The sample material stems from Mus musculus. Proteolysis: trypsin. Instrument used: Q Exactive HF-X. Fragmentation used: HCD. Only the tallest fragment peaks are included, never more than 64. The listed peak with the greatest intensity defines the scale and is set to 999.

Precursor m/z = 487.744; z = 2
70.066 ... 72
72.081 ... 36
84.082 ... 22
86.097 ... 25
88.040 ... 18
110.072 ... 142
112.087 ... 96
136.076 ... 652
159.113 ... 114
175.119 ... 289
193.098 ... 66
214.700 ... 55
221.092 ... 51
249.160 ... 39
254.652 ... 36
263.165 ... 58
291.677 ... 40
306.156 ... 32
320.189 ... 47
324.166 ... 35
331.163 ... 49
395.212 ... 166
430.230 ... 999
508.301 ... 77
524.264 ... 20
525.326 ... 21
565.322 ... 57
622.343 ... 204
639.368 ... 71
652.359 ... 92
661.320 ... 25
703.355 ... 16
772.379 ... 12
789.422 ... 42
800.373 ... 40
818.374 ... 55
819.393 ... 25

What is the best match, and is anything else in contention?
1. DGYGGPPRR | 85%
2. RTHEFER | 10%

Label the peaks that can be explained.
immonium P = 70.066, a(1) = 88.040, immonium R-NH3 = 112.087, immonium Y = 136.076, y(1) = 175.119, GY-CO internal = 193.098, GY internal = 221.092, y(4)-NH3 2+ = 254.652, y(4) 2+ = 263.165, y(5) 2+ = 291.677, y(6) 2+ = 320.189, y(8) 2+ = 430.230, y(4)-NH3 = 508.301, y(4) = 525.326, y(5)-NH3 = 565.322, y(6)-NH3 = 622.343, y(6) = 639.368, a(8) = 772.379, b(8) = 800.373